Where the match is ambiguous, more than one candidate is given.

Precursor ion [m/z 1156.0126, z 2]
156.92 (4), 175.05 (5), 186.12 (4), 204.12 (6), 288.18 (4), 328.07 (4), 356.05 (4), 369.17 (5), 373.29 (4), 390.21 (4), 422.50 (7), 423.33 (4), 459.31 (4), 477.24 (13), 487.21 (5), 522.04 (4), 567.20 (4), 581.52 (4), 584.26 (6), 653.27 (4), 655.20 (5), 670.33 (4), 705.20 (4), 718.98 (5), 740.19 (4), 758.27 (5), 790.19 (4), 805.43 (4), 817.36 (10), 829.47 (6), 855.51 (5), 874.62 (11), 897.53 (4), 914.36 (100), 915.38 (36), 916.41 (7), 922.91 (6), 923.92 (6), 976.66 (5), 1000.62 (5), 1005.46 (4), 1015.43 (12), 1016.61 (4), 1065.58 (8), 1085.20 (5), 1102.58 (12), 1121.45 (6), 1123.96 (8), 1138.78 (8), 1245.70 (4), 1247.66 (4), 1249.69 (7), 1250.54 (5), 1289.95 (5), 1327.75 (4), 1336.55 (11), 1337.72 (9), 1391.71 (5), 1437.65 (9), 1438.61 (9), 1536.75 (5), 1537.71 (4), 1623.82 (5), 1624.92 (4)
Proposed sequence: NNGSNNSSVTSFSTPPQDSSQR
Probability: 99%
Not ruled out: none close
Molecular formula: C91H143N31O40
Calculated mass: 2310.0109 Da
Mass error: -0.1 ppm
Intensity explained: 62%
Bonds covered: 13 of 21
Measured neutral mass: 2310.011 Da
Peak labels:
156.92 4 none
175.05 5 y1
186.12 4 none
204.12 6 none
288.18 4 none
328.07 4 none
356.05 4 b4-NH3
369.17 5 none
373.29 4 none
390.21 4 y3
422.50 7 none
423.33 4 none
459.31 4 none
477.24 13 y4
487.21 5 b5
522.04 4 none
567.20 4 none
581.52 4 none
584.26 6 b6-NH3
653.27 4 none
655.20 5 none
670.33 4 b7-H2O
705.20 4 none
718.98 5 none
740.19 4 none
758.27 5 b8-NH3
790.19 4 none
805.43 4 none
817.36 10 y7
829.47 6 none
855.51 5 none
874.62 11 b9
897.53 4 y8-NH3
914.36 100 y8
915.38 36 y8 M+1
916.41 7 none
922.91 6 none
923.92 6 none
976.66 5 none
1000.62 5 none
1005.46 4 none
1015.43 12 y9
1016.61 4 y9 M+1
1065.58 8 none
1085.20 5 none
1102.58 12 y10
1121.45 6 none
1123.96 8 none
1138.78 8 none
1245.70 4 none
1247.66 4 none
1249.69 7 y11
1250.54 5 y11 M+1
1289.95 5 none
1327.75 4 none
1336.55 11 y12
1337.72 9 y12 M+1
1391.71 5 none
1437.65 9 y13
1438.61 9 y13 M+1
1536.75 5 y14
1537.71 4 y14 M+1
1623.82 5 y15
1624.92 4 y15 M+1

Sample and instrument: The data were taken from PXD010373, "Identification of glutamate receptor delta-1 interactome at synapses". Derived from Mus musculus. Sample conditions: strain: Swiss; material: brain synaptic membrane fraction; time: postnatal day 15; extract: immunoprecipitation, on-bead tryptic digest. Digestion enzyme: trypsin. MS instrument: Orbitrap Fusion Lumos | fragmentation: HCD. MS2 resolution: low (0.5 m/z tolerance).